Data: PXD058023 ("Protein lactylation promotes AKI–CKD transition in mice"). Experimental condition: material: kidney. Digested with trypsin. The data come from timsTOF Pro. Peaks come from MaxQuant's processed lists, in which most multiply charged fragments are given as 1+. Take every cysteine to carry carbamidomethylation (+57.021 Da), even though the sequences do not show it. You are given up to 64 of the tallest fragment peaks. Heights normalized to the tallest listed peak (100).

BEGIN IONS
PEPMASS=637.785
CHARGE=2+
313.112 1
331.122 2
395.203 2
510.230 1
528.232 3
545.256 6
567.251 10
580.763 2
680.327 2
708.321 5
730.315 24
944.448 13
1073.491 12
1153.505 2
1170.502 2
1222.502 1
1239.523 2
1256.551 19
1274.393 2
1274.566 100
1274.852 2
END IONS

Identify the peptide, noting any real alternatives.
NSEK(hib)YGDGYR (very likely, 90%)

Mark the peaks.
y3 (395.20), y4 (510.23), y5 (567.25), y6 (730.32), y7 (944.45), y8 (1073.49), y9++ (580.76), b3 (331.12), b4 (545.26), b5 (708.32), b3-H2O (313.11), b4-NH3 (528.23), a5 (680.33), parent (1274.57)

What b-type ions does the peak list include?
b3, b4 and b5.

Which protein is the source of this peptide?
DBIRD complex subunit ZNF326 (Znf326, O88291), residues 300 to 309 (shared; other genes: 1).